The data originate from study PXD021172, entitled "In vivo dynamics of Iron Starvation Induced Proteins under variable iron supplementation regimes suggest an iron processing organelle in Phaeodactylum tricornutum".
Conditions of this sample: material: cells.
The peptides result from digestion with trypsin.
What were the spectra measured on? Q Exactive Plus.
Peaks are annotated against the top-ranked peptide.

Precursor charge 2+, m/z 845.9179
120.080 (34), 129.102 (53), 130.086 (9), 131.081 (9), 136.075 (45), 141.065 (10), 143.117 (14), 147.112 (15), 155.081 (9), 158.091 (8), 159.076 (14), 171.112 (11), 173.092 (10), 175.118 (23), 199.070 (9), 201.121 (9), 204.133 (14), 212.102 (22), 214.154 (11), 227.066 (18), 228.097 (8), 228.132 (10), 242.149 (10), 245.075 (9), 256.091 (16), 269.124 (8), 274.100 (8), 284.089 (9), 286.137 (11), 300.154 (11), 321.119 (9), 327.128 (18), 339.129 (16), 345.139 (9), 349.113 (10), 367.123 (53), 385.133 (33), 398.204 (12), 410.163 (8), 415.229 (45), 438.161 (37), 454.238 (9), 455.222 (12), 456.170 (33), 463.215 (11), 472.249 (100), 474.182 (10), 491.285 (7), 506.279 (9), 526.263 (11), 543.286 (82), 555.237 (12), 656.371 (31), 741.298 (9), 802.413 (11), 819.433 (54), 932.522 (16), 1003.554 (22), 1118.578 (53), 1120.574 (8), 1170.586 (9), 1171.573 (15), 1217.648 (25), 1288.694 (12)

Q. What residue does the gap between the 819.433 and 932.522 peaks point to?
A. With a residue mass of 113.084, leucine or isoleucine (L/I) matches the gap of 113.089.

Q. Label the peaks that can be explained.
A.
y1+ +K: 147.11
y2+ +G: 204.13
y4+ +PN: 415.23
y5+ +G: 472.25
y6+ +A: 543.29
y7+ +I: 656.37
y8+ +Y: 819.43
y9+ +I: 932.52
y10+ +A: 1003.55
y11+ +D: 1118.58
y12+ +V: 1217.65
y13+ +A: 1288.69
b2+ +ED: 245.08
b5+ +GTA: 474.18
y1-H2O+: 129.10
y1-NH3+: 130.09
y4-NH3+: 398.20
y5-NH3+: 455.22
y6-NH3+: 526.26
y8-NH3+: 802.41
b2-H2O+: 227.07
b3-H2O+: 284.09
b4-H2O+: 385.13
b5-H2O+: 456.17
b6-H2O+: 555.24
b8-H2O+: 741.30
a3+: 274.10
int GT-CO: 131.08
int GT-H2O: 141.07
int AV-CO: 143.12
int GP: 155.08
int GT: 159.08
int AV: 171.11
int TA: 173.09
int PN: 212.10
int IAG: 242.15
int GPN: 269.12
int AVD: 286.14
int DAI: 300.15
int DGTA: 345.14
int DAIY: 463.22
Y immonium: 136.08

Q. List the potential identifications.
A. EDGTAVDAIYIAGPNGK
Posterior probability: 99%

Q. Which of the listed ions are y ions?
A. y1, y2, y4, y5, y6, y7, y8, y9, y10, y11, y12 and y13.

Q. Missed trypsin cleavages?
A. No site was missed.